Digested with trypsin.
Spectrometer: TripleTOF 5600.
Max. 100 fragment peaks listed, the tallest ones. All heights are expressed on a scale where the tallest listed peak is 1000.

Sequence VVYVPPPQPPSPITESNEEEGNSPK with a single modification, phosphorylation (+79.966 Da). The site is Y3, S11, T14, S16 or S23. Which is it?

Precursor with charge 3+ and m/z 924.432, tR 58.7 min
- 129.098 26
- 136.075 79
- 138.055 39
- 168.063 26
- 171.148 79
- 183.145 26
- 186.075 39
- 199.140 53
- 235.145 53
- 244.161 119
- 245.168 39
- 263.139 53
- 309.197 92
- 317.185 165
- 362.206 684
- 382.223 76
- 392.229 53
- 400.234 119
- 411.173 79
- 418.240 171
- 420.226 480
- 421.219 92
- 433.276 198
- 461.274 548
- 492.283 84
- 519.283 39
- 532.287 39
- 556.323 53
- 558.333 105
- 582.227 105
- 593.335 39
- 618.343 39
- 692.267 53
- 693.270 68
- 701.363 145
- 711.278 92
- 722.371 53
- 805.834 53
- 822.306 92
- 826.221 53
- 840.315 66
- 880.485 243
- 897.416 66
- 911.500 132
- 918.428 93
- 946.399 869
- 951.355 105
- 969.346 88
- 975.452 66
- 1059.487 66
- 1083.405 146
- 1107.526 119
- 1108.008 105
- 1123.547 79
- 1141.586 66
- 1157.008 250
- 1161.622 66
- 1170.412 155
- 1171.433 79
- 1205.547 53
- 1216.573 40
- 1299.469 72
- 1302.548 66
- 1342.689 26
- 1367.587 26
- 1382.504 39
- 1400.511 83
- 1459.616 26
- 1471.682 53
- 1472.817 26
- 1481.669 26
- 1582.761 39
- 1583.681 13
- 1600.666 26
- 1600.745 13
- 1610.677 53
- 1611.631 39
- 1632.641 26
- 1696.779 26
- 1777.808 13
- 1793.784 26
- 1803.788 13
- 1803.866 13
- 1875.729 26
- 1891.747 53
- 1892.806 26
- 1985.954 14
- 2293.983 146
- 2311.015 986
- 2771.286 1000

S23 carries the modification: VVYVPPPQPPSPITESNEEEGNS(ph)PK. On the basis of y5 at 582.227, y6 at 711.278 and y9 at 1083.405, the site that fits is S23, not S16. The ions y5 at 582.227, y9 at 1083.405 and y10 at 1170.412 fit S23 and not T14. The assignment to S23 agrees with y5 at 582.227, y9 at 1083.405 and y10 at 1170.412, while the assignment to S11 does not.

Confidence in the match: almost certain, 99%
Identified fragments:
ion	m/z
y5	582.227
y6 +E	711.278
y7 +E	840.315
y8 +E	969.346
y9 +N	1083.405
y10 +S	1170.412
y11 +E	1299.469
y12 +T	1400.511
y14 +PI	1610.677
y14^2	805.834
y17^2 +PPS	946.399
y21	2311.015
y22^2 +V	1205.547
b3 +VVY	362.206
b4 +V	461.274
b5 +P	558.333
b8 +PPQ	880.485
b11 +PPS	1161.622
b14 +PIT	1472.817
y6-18	693.270
y7-18	822.306
y8-18	951.355
y12-98	1302.548
y12-18	1382.504
y16-98	1696.779
y17-98	1793.784
y17-98^2	897.416
y21-17	2293.983
a2	171.148
p-18^3	918.428
p	2771.286
int(VY-28)	235.145
int(VY)	263.139
int(PPPQ)	420.226
int(PPSPI)	492.283
immonium Y	136.075